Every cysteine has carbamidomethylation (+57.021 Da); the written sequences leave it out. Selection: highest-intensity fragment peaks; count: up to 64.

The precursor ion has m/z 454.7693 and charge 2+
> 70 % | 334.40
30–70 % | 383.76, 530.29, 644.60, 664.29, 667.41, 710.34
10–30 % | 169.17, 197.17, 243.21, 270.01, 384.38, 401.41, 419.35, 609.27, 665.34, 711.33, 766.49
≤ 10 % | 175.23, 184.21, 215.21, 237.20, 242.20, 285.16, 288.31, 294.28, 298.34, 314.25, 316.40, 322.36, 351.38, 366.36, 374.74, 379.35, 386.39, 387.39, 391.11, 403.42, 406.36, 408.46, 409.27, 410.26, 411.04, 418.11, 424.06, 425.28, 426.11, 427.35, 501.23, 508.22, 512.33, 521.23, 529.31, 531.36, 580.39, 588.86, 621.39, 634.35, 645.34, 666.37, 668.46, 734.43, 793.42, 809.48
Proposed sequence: AAVHELLR (near certain, 99%)
PTMs: none; Calculated monoisotopic mass: 907.5240 Da; Precursor mass error: +0.1 ppm; Intensity explained: 49%; Cleavages seen: 7 of 7; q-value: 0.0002; Protein match: Acetyl-CoA carboxylase, isoform A (Acc, A1Z784); Protein positions: 1121-1128; Protein's organism: Drosophila melanogaster; Neutral mass: 907.524 Da; Residues the ladder does not order: none
Assigned peaks:
175.23,y1
242.20,b3
288.31,y2
334.40,y5 2+
379.35,b4
383.76,y6 2+
401.41,y3
419.35,y7 2+
508.22,b5
512.33,y4-H2O
530.29,y4
531.36,y4 isotope
621.39,b6
667.41,y5
668.46,y5 isotope
734.43,b7
766.49,y6

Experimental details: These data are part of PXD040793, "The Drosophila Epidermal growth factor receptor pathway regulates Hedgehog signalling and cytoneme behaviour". The sample was prepared from Drosophila melanogaster. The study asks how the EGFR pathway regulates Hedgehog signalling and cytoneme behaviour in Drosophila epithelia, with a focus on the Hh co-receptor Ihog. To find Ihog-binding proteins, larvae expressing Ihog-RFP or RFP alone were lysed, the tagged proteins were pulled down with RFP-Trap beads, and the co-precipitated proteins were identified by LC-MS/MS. Sample conditions: material: whole larvae; genotype: act-Gal4, Gal80ts > UAS-Ihog-RFP; treatment: RFP-Trap pull-down of Ihog-RFP; time: 18 h transgene expression; extract: RFP-Trap immunoprecipitate. Proteolysis: trypsin. The measurements used LTQ Orbitrap Velos as the mass spectrometer and CID for fragmentation. Fragment m/z values are accurate only to about 0.5.